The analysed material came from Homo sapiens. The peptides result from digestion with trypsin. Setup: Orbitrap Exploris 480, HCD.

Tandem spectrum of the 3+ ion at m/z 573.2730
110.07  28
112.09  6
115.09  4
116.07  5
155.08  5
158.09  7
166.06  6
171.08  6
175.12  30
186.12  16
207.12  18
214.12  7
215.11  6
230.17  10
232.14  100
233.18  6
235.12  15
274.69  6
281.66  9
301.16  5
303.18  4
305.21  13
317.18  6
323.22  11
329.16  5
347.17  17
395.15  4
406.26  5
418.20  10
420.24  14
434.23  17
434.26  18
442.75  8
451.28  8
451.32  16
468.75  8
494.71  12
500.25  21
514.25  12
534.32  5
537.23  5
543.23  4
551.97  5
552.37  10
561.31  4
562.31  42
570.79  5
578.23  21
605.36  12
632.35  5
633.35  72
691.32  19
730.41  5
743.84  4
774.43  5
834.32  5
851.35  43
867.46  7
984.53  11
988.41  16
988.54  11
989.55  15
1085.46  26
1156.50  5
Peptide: (+304.21)-EQAPHC(+57.02)IC(+57.02)AN(+0.98)GR
Estimated probability: 0.99
Precursor error: -1.4 ppm; Cleavages seen: 11 of 11; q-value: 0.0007; From protein: Alpha-2-macroglobulin (A2M, P01023); Protein positions: 842-853; Observed mass: 1716.797 Da; Residues the ladder does not order: none
Peak identities:
- immonium H, 110.07
- immonium R-NH3, 112.09
- y1-NH3, 158.09
- y1, 175.12
- PH-CO internal, 207.12
- y2-NH3, 215.11
- y2, 232.14
- PH internal, 235.12
- cleaved tag, 305.21
- y3-H2O, 329.16
- y3, 347.17
- PHC(+57.02) internal, 395.15
- a1, 406.26
- y4, 418.20
- b5++, 434.23
- b1, 434.26
- y8++, 494.71
- b6++, 514.25
- a2, 534.32
- y9++, 543.23
- b2, 562.31
- b7++, 570.79
- y5, 578.23
- a3, 605.36
- b3, 633.35
- y6, 691.32
- b4, 730.41
- b10++, 743.84
- y7-NH3, 834.32
- y7, 851.35
- b5, 867.46
- y8, 988.41
- y9, 1085.46
- y10, 1156.50